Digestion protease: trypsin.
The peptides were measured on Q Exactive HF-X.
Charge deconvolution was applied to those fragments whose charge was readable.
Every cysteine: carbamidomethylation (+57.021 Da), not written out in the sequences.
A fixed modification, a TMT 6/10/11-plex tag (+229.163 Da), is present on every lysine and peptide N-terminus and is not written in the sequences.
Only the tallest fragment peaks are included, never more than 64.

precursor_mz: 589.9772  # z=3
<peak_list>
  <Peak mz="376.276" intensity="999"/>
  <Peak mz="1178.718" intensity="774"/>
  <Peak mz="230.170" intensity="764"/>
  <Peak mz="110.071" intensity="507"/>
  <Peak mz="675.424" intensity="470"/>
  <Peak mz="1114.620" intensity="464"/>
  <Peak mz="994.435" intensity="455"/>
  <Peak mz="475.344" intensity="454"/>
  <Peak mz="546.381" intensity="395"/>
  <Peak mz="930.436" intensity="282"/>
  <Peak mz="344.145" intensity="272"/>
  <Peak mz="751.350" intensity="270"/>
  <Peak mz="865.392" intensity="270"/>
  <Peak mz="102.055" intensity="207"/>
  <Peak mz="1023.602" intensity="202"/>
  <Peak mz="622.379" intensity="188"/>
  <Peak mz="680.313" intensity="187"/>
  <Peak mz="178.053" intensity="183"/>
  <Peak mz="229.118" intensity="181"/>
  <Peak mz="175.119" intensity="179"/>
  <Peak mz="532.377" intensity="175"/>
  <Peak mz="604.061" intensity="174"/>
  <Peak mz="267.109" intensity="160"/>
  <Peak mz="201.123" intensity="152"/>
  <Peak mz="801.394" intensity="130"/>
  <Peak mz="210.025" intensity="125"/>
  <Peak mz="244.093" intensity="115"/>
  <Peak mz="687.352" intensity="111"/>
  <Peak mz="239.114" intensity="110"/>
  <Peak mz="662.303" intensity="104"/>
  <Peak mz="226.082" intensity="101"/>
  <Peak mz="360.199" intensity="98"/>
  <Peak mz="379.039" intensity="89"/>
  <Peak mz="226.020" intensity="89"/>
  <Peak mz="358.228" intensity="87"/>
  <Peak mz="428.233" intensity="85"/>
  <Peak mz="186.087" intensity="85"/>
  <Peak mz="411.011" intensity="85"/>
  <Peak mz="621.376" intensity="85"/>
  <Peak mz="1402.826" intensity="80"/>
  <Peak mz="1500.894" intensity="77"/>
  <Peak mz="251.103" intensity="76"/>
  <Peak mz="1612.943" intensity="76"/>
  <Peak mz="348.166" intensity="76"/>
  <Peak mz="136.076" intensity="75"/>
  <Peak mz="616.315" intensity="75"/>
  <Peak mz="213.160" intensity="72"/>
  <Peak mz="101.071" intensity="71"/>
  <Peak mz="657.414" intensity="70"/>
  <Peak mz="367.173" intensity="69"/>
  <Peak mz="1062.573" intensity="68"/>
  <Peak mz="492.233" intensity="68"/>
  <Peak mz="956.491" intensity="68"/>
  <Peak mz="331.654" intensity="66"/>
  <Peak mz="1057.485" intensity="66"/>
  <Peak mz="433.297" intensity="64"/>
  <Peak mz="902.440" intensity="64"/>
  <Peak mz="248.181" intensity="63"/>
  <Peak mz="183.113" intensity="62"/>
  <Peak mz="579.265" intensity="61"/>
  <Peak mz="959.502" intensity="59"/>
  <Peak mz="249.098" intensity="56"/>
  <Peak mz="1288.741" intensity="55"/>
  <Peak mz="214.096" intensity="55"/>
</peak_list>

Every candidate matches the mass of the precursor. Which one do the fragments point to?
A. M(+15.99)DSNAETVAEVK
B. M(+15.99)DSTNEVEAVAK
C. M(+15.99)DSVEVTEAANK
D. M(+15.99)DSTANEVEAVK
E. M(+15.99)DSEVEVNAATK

Select D (M(+15.99)DSTANEVEAVK).

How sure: confident, 99%
Peak assignments:
* 376.276 = y1
* 475.344 = y2
* 546.381 = y3
* 675.424 = y4
* 492.233 = b2
* 579.265 = b3
* 680.313 = b4
* 751.350 = b5
* 865.392 = b6
* 994.435 = b7
* 657.414 = y4-H2O
* 687.352 = y11-H2O++
* 428.233 = b2-CH4SO
* 616.315 = b4-CH4SO
* 662.303 = b4-H2O
* 801.394 = b6-CH4SO
* 930.436 = b7-CH4SO
* 102.055 = immonium E
* 230.170 = cleaved tag